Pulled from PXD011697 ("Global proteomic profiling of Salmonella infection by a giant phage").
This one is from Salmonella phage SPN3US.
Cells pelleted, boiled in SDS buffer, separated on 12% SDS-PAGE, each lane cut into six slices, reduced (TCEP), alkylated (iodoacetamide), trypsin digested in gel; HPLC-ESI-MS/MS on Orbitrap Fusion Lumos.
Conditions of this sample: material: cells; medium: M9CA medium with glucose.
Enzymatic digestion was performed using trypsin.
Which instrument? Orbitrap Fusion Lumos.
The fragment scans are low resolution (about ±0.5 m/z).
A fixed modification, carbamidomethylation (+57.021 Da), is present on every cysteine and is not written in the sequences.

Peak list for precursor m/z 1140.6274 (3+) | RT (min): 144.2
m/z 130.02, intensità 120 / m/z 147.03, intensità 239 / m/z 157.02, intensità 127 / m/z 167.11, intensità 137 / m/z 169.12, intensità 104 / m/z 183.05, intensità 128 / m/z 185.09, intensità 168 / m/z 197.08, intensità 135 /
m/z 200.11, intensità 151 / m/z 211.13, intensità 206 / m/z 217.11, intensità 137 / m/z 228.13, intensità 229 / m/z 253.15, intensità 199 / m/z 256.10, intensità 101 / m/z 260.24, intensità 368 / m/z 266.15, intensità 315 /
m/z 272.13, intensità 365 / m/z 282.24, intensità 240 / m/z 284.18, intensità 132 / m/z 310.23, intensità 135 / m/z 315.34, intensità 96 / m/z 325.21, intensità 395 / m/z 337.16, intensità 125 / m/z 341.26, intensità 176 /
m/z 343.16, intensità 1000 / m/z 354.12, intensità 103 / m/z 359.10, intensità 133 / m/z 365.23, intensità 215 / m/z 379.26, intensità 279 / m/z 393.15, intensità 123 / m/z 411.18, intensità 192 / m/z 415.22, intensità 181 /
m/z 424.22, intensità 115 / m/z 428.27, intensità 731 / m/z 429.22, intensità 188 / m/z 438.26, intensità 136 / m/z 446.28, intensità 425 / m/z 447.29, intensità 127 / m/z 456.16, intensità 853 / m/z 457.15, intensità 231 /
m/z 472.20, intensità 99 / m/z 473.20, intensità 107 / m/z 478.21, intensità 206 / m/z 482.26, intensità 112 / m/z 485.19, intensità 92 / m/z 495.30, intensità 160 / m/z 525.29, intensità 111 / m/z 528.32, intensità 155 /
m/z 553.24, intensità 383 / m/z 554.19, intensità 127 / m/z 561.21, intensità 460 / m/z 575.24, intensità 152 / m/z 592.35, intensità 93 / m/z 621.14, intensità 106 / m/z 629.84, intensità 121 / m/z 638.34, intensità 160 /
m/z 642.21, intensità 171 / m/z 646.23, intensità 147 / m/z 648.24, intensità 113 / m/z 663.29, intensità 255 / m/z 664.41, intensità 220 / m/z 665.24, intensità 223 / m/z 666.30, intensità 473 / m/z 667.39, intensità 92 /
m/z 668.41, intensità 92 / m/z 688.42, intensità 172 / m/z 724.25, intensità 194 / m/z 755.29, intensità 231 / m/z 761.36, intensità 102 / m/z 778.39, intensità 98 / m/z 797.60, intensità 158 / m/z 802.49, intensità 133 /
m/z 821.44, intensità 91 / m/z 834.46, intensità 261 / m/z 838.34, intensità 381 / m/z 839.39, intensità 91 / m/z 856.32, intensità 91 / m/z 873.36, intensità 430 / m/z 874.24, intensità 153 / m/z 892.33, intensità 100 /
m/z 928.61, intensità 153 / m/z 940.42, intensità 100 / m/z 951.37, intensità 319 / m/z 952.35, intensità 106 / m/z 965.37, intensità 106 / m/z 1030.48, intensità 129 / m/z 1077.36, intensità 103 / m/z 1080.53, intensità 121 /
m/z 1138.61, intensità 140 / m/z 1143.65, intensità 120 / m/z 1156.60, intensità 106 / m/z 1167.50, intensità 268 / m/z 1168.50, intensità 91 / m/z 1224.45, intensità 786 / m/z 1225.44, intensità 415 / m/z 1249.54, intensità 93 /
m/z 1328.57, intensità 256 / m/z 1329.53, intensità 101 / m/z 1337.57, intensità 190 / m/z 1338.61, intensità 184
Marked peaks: 130.02 (y1-NH3), 147.03 (y1), 157.02 (a2), 185.09 (b2), 260.24 (y2), 343.16 (b4), 446.28 (y3), 447.29 (y3+i), 456.16 (b5), 457.15 (b5+i), 525.29 (a6), 553.24 (b6), 554.19 (b6+i), 561.21 (y4), 638.34 (a7), 666.30 (b7), 667.39 (b7+i), 724.25 (y5), 834.46 (b9), 838.34 (y6), 839.39 (y6+i), 928.61 (b19^2), 951.37 (y7), 952.35 (y7+i), 1030.48 (b11), 1080.53 (y8), 1143.65 (b12), 1167.50 (y9), 1168.50 (y9+i), 1224.45 (y10), 1225.44 (y10+i), 1337.57 (y11), 1338.61 (y11+i)
ID: AITGLPLPAPVINAPSVMINLIGSELNYDWLK
Confidence in the match: near certain
PTMs: none
Elemental formula: C159H255N37O44S
Error: +0.9 ppm
Cleavages seen: 20 of 31
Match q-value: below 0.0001
Measured neutral mass: 3418.860 Da
Stretches of unproven order: A1-I2, T3-G4, P8-A9, P10-V11, N13-I19, N20-L21